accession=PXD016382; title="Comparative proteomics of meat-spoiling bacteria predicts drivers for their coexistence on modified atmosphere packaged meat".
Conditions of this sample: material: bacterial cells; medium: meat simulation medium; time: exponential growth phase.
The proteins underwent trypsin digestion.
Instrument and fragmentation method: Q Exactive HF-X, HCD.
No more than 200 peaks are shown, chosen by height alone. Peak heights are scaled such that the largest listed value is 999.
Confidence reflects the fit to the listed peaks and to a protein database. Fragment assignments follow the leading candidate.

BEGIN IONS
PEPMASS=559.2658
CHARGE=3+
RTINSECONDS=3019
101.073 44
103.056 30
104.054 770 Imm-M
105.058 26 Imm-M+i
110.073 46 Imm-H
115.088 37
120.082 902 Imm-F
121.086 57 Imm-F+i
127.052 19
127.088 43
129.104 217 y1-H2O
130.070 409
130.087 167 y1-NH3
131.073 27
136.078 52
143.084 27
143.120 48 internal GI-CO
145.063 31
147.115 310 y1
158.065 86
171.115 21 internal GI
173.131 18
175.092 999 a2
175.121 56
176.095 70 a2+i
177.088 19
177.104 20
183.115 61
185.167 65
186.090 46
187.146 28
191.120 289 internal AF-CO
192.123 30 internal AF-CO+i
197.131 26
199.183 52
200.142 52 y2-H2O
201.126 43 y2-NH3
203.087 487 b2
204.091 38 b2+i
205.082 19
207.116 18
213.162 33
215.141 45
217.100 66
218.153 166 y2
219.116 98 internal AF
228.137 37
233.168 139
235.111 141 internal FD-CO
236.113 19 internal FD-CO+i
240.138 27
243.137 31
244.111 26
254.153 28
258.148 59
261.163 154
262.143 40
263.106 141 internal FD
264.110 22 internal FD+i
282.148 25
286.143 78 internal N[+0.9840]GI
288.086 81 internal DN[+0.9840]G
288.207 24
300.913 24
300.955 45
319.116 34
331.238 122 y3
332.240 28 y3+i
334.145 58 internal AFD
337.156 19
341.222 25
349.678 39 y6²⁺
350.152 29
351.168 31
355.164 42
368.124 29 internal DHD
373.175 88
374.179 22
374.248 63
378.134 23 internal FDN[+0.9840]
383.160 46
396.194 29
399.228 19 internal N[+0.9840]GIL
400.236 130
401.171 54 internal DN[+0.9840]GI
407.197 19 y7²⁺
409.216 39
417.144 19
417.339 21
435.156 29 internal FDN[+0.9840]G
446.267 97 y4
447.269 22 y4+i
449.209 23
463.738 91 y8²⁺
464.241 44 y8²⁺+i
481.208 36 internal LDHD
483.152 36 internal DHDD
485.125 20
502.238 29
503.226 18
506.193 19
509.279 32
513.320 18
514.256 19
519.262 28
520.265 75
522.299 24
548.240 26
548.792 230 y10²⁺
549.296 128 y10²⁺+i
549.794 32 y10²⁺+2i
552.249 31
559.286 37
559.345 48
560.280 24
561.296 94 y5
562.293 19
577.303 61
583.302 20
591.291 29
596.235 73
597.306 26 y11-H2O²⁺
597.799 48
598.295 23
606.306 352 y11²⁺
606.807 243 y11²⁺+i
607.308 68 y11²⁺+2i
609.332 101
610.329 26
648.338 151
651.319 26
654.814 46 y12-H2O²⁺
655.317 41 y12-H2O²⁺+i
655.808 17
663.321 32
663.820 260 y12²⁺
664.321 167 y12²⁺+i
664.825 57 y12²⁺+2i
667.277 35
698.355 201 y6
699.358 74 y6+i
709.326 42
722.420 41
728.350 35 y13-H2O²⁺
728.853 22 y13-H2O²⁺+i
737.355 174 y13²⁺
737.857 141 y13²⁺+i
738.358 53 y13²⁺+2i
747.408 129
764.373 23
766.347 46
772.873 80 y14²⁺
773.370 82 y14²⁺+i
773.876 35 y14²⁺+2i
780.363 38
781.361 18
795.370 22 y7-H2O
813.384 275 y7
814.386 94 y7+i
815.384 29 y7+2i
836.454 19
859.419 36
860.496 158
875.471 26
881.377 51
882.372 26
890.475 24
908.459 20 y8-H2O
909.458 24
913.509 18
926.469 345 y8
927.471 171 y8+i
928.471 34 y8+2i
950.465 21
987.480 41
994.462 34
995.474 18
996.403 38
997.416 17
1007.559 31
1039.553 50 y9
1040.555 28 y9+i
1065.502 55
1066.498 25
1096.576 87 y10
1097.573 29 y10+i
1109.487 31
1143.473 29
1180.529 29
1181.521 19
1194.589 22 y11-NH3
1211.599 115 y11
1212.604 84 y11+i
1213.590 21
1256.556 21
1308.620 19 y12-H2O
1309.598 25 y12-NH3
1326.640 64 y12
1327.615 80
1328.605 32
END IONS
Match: MAFDN[+0.9840]GILDHDDLAK
Posterior probability: 99%
Next best: none
Elemental formula: C72H110N18O26S
Theoretical neutral mass: 1674.7559 Da
Matched intensity: 67%
Cleavages seen: 14 of 14
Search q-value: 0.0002
Order taken from the database: none